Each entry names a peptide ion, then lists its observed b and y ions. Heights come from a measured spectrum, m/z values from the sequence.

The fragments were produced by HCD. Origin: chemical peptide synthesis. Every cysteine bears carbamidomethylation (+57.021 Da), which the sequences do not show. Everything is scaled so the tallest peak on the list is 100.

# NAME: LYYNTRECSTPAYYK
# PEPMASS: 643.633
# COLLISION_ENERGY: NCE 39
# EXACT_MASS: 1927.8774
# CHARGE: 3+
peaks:
(147.113, 94) y1; (277.155, 28) b2; (310.176, 100) y2; (321.168, 4) y5(2+); (473.239, 35) y3; (495.223, 6) y8(2+); (544.277, 9) y4; (641.329, 31) y5; (688.319, 4) y11(2+); (742.377, 6) y6
(745.341, 9) y12(2+); (826.872, 12) y13(2+); (829.409, 3) y7; (908.404, 4) y14(2+); (989.440, 9) y8; (1100.483, 3) b8; (1118.482, 2) y9; (1489.674, 2) y12

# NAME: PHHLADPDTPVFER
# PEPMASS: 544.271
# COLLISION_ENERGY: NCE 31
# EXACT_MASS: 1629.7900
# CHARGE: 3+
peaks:
(175.119, 15) y1; (226.119, 1) y3(2+); (235.119, 24) b2; (243.135, 5) b4(2+); (275.653, 1) y4(2+); (278.653, 4) b5(2+); (304.162, 4) y2; (324.179, 67) y5(2+); (336.167, 34) b6(2+); (372.178, 18) b3
(374.703, 9) y6(2+); (384.693, 4) b7(2+); (442.206, 29) b8(2+); (451.230, 36) y3; (480.743, 11) y8(2+); (485.262, 9) b4; (492.730, 11) b9(2+); (541.257, 2) b10(2+); (550.298, 26) y4; (556.299, 10) b5
(630.317, 4) y11(2+); (647.351, 100) y5; (671.326, 45) b6; (698.846, 1) y12(2+); (748.399, 18) y6; (767.376, 2) y13(2+); (768.379, 1) b7; (863.426, 6) y7; (883.406, 10) b8; (960.479, 7) y8
(984.453, 5) b9

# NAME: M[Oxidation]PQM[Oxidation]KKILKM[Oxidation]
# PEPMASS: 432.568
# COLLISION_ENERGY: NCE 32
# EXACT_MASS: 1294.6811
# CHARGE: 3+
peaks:
(166.053, 100) y1; (245.095, 9) b2; (294.148, 60) y2; (373.154, 8) b3; (407.232, 59) y3; (462.274, 21) y7(2+); (520.316, 54) y4; (526.304, 10) y8(2+); (565.825, 10) b9(2+); (574.830, 81) y9(2+)
(648.411, 23) y5

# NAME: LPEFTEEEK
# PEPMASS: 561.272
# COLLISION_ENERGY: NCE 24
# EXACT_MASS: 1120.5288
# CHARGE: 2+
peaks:
(147.113, 1) y1; (211.144, 6) b2; (276.155, 6) y2; (340.187, 3) b3; (405.198, 1) y3; (456.203, 1) y7(2+); (487.255, 1) b4; (504.730, 100) y8(2+); (534.241, 1) y4; (588.303, 1) b5
(635.288, 4) y5; (717.345, 1) b6; (782.357, 9) y6; (846.388, 3) b7; (911.399, 16) y7; (975.431, 2) b8; (1008.452, 14) y8

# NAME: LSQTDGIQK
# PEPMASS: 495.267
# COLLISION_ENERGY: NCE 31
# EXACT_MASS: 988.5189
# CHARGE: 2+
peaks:
(147.113, 42) y1; (201.123, 67) b2; (275.171, 14) y2; (329.182, 9) b3; (395.209, 10) y7(2+); (438.725, 10) y8(2+); (445.277, 34) y4; (545.257, 8) b5; (560.304, 33) y5; (661.352, 99) y6
(715.362, 11) b7; (789.410, 62) y7; (876.442, 100) y8

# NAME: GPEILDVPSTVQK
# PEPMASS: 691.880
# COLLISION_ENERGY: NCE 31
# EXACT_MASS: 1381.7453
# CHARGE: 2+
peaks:
(147.113, 4) y1; (155.081, 27) b2; (275.171, 11) y2; (284.124, 100) b3; (374.240, 7) y3; (397.208, 30) b4; (475.287, 5) y4; (510.292, 7) b5; (562.320, 3) y5; (625.319, 4) b6
(659.372, 73) y6; (663.369, 2) y12(2+); (724.388, 5) b7; (758.441, 22) y7; (873.468, 37) y8; (986.552, 38) y9; (1009.520, 1) b10; (1099.636, 10) y10; (1108.589, 1) b11; (1228.678, 4) y11

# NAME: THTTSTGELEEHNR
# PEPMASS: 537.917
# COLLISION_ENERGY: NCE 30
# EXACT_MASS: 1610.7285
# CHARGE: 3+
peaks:
(175.119, 2) y1; (213.614, 5) y3(2+); (221.108, 2) b4(2+); (239.114, 66) b2; (278.135, 4) y4(2+); (289.162, 9) y2; (340.162, 9) b3; (342.657, 7) y5(2+); (343.659, 2) b7(2+); (399.199, 19) y6(2+)
(408.180, 4) b8(2+); (426.221, 16) y3; (441.209, 2) b4; (463.720, 3) y7(2+); (464.722, 2) b9(2+); (492.231, 9) y8(2+); (528.241, 3) b5; (529.243, 5) b10(2+); (542.755, 6) y9(2+); (555.263, 27) y4
(586.271, 16) y10(2+); (629.289, 3) b6; (636.794, 24) y11(2+); (662.294, 3) b12(2+); (684.306, 33) y5; (686.310, 5) b7; (687.318, 100) y12(2+); (797.390, 16) y6; (815.353, 23) b8; (926.433, 4) y7
(928.437, 6) b9; (983.454, 5) y8; (1057.480, 3) b10; (1084.502, 3) y9; (1171.534, 3) y10

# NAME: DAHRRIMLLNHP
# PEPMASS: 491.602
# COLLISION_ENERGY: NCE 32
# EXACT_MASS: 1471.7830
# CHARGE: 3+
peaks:
(116.071, 72) y1; (187.071, 1) b2; (253.130, 3) y2; (318.670, 2) b5(2+); (375.212, 1) b6(2+); (440.732, 2) b7(2+); (480.257, 3) y4; (497.274, 5) b8(2+); (553.816, 15) b9(2+); (593.341, 1) y5
(610.838, 100) b10(2+); (636.332, 2) b5; (679.367, 31) b11(2+); (1220.668, 2) b10

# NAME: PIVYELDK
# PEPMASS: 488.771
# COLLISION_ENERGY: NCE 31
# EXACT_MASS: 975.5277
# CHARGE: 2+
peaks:
(147.113, 17) y1; (211.144, 54) b2; (262.140, 12) y2; (310.213, 13) b3; (375.224, 15) y3; (440.245, 1) y7(2+); (473.276, 2) b4; (504.266, 10) y4; (602.318, 4) b5; (667.330, 33) y5
(715.403, 1) b6; (766.398, 100) y6; (830.429, 2) b7; (879.482, 38) y7